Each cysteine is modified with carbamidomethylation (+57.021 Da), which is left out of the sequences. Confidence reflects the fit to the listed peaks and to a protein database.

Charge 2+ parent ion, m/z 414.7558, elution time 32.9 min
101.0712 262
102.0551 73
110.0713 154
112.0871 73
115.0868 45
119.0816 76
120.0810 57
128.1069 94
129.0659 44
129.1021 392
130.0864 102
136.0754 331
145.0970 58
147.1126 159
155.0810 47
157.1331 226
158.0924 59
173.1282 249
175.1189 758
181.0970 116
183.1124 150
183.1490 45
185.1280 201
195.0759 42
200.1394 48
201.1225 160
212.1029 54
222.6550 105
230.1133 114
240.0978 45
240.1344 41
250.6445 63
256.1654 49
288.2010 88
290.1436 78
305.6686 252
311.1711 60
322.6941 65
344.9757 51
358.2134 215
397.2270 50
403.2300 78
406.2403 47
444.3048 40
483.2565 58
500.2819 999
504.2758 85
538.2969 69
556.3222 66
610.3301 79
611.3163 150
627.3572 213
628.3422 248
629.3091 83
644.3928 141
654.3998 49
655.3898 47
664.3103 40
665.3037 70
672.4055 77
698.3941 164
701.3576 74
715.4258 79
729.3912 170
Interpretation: LAAELRR (confidence 0.60)
Observed mass: 827.497 Da
Peak annotations:
175.12,y1
444.30,y3
644.39,y5
322.69,y5 2+
715.43,y6
358.21,y6 2+
185.13,b2
256.17,b3
654.40,b6
158.09,y1-NH3
556.32,y4-NH3
627.36,y5-NH3
698.39,y6-NH3
157.13,a2
406.24,precursor-NH3 2+
102.06,imm. E
112.09,imm. R-NH3

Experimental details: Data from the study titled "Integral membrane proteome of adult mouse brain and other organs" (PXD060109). The sample material stems from Mus musculus. Sample details: genotype: wild type; material: lung; extract: integral membrane fraction (carbonate-extracted); time: adult. The digest was prepared with trypsin.